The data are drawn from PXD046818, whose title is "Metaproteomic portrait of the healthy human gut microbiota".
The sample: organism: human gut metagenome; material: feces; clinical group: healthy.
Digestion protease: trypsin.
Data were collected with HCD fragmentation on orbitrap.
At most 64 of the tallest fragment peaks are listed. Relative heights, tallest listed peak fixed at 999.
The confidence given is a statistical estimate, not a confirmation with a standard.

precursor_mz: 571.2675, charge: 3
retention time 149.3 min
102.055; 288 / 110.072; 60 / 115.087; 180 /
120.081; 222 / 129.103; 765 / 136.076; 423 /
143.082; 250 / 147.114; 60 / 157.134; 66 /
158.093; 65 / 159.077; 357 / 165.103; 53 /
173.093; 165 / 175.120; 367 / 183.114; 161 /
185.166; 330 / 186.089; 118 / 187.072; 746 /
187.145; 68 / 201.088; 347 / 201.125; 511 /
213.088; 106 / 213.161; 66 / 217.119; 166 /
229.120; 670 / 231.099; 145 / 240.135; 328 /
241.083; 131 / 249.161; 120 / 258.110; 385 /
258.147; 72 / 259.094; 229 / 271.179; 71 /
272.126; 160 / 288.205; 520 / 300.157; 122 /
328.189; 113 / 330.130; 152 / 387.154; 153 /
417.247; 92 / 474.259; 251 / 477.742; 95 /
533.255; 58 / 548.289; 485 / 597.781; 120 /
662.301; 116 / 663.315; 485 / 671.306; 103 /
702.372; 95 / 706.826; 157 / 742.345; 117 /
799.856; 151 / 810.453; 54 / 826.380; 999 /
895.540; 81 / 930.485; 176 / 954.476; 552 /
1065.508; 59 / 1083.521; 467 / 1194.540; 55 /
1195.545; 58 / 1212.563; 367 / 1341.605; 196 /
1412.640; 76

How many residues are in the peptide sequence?
14 residues in total.

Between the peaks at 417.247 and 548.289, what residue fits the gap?
Measured gap 131.042 versus residue mass 131.040: a match to methionine (M).

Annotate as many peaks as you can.
102.06 -> immonium E | 115.09 -> int. AA-CO | 136.08 -> immonium Y | 143.08 -> int. AA | 158.09 -> y(1)-NH3 | 159.08 -> int. DA-CO | 173.09 -> int. AE-CO | 175.12 -> y(1) | 187.07 -> int. DA | 201.09 -> int. AE | 201.13 -> a(2) | 229.12 -> b(2) | 231.10 -> int. EE-CO | 240.14 -> int. EK-H2O | 241.08 -> int. EE-H2O | 258.11 -> int. DAA | 258.15 -> int. EK | 259.09 -> int. EE | 271.18 -> y(2)-NH3 | 272.13 -> int. AAE | 288.21 -> y(2) | 300.16 -> b(3) | 330.13 -> int. AEE | 387.15 -> int. DAAE | 417.25 -> y(3) | 477.74 -> y(7)^2+ | 533.26 -> y(8)-H2O^2+ | 548.29 -> y(4) | 597.78 -> y(9)-H2O^2+ | 662.30 -> y(10)-H2O^2+ | 663.32 -> y(5) | 671.31 -> y(10)^2+ | 706.83 -> y(11)^2+ | 742.35 -> y(12)^2+ | 799.86 -> y(13)^2+ | 826.38 -> y(6) | 954.48 -> y(7) | 1065.51 -> y(8)-H2O | 1083.52 -> y(8) | 1195.55 -> y(9)-NH3 | 1212.56 -> y(9) | 1341.61 -> y(10) | 1412.64 -> y(11)

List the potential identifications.
IDAAEEEKYDMEIR, very high
Likely also present: LVDIVEPTEK (2+, m/z 571.82): 147.11 -> y(1) | 213.16 -> b(2) | 328.19 -> b(3) | 474.26 -> y(4) | 702.37 -> y(6) | 930.49 -> y(8)